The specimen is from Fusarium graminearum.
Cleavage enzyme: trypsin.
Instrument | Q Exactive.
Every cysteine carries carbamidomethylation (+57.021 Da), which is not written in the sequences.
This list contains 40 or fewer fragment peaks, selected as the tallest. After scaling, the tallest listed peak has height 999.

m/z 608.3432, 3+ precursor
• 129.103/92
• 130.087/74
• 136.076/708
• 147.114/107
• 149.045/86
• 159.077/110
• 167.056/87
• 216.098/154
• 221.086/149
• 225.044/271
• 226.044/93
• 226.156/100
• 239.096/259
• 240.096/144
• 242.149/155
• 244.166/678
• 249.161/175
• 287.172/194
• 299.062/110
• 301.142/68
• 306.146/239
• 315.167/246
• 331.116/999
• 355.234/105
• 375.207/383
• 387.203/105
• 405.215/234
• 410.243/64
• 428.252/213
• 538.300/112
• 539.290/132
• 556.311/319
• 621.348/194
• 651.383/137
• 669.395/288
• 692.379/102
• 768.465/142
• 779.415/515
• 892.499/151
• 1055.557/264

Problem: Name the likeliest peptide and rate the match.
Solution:
1. TGGVIQLVYLSAFVMPK	confident, 99%

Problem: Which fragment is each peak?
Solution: 147.114 -> y1 +K | 244.166 -> y2 +P | 375.207 -> y3 +M | 621.348 -> y5 +FV | 692.379 -> y6 +A | 779.415 -> y7 +S | 892.499 -> y8 +L | 1055.557 -> y9 +Y | 159.077 -> b2 +TG | 216.098 -> b3 +G | 315.167 -> b4 +V | 428.252 -> b5 +I | 556.311 -> b6 +Q | 669.395 -> b7 +L | 768.465 -> b8 +V | 129.103 -> y1-H2O | 130.087 -> y1-NH3 | 226.156 -> y2-H2O | 410.243 -> b5-H2O | 538.300 -> b6-H2O | 651.383 -> b7-H2O | 287.172 -> a4 | 242.149 -> int(IQ) | 306.146 -> int(SAF) | 355.234 -> int(IQL) | 405.215 -> int(SAFV) | 136.076 -> imm Y

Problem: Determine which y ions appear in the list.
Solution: y1, y2, y3, y5, y6, y7, y8 and y9.